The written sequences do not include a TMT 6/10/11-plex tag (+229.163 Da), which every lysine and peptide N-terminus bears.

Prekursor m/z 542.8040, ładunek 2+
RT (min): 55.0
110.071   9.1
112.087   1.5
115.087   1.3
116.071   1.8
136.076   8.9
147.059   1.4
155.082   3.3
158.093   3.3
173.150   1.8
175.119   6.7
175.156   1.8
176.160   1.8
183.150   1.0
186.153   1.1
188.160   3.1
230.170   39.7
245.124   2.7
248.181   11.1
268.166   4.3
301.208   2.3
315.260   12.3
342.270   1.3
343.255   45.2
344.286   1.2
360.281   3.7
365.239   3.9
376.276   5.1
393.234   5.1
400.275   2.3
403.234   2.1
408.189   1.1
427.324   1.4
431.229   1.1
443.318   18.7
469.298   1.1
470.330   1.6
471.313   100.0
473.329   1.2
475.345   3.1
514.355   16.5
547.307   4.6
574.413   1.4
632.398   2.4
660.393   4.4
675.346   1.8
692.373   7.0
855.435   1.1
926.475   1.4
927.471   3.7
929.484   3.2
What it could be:
* YPGLYSR (90%)
Modifications: only the fixed ones
Explained intensity: 25%
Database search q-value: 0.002
From protein: Alpha-mannosidase 2C1 (MAN2C1, Q9NTJ4)
Location: 310-316
Stretches of unproven order: P2-G3, Y5-S6
Explained peaks:
112.087  imm R-NH3
136.076  imm Y
158.093  y1-NH3+
175.119  y1+
230.170  intact tag
245.124  y2-NH3+
365.239  a1+
393.234  b1+
408.189  y3-NH3+
547.307  b3+
632.398  a4+
660.393  b4+
675.346  y6-NH3+
692.373  y6+

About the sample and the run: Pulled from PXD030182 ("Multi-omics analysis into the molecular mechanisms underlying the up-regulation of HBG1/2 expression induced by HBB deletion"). Organism: Homo sapiens. Conditions of this sample: strain: HUDEP2; material: cells; mixed conditions: wild type and HBB knockout. Peptides were produced with trypsin as the protease. Instrument: LTQ Orbitrap, HCD.